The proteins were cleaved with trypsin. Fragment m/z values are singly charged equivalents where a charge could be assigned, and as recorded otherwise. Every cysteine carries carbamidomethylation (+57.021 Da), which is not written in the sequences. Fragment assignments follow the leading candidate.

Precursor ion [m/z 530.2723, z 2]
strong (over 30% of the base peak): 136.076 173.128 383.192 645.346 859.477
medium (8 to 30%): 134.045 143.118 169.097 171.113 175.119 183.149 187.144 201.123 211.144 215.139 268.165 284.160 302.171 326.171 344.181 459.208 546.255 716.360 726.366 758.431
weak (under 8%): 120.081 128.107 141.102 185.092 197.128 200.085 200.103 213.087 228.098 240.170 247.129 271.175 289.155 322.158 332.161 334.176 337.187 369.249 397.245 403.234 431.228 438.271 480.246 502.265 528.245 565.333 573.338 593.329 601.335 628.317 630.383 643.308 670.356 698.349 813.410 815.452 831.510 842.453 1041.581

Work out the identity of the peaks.
134.05,y1
136.08,immonium Y
143.12,a2
171.11,b2
247.13,y2
268.17,internal-PAV
326.17,y3-H2O
332.16,internal-YPA
334.18,b3
344.18,y3
383.19,internal-PAVD
403.23,a4
431.23,b4
459.21,y4
480.25,internal-PAVDP
502.27,b5
573.34,a6
593.33,internal-PAVDPL
601.34,b6
698.35,b7-H2O
716.36,b7
726.37,y7
813.41,b8

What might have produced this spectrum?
{"GIYPAVDPLD": "firm, 99%"}

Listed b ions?
b2, b3, b4, b5, b6, b7 and b8.